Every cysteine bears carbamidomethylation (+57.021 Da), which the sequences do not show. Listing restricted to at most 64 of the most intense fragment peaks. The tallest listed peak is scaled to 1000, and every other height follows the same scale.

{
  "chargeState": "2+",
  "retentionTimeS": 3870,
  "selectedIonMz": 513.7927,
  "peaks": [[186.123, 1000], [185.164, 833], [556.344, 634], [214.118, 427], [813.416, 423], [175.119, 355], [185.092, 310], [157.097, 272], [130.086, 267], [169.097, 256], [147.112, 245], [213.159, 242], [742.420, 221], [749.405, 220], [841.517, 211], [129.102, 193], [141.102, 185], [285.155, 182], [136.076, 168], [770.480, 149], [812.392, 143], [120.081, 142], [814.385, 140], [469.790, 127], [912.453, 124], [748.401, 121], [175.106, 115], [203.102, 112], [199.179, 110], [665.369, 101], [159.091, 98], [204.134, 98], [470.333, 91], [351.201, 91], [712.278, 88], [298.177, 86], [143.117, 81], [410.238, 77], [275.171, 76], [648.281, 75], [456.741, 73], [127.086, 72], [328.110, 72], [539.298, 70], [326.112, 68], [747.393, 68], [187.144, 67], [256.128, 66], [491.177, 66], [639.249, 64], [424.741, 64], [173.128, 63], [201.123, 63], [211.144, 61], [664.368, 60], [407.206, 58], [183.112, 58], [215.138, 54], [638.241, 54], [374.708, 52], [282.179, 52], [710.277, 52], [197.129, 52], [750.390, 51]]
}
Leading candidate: NVAWPALQK, probability 95%
Calculated monoisotopic mass: 1025.5658 Da | Mass error: +4.9 ppm | Backbone bonds with an ion: 5 of 8 | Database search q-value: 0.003 | Measured neutral mass: 1025.571 Da
Interpreted peaks: 129.102 y1-H2O+, 130.086 y1-NH3+, 147.112 y1+, 159.091 immonium W, 186.123 a2+, 214.118 b2+, 275.171 y2+, 282.179 PAL internal, 285.155 b3+, 410.238 PALQ internal, 556.344 y5+, 742.420 y6+

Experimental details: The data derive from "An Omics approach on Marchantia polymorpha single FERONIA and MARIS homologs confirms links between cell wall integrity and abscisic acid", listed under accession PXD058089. Sample species: Marchantia polymorpha. Conditions of this sample: run type: fraction series; material: thallus with rhizoids; pooled conditions: Tak-1, Tak-2, Mpfer-1, Mpmri-1; extract: strong cation exchange fractionation; fraction: SCX fraction 5. The enzyme used for digestion was trypsin. The mass spectrometer used was Q Exactive Plus, with HCD as the fragmentation method.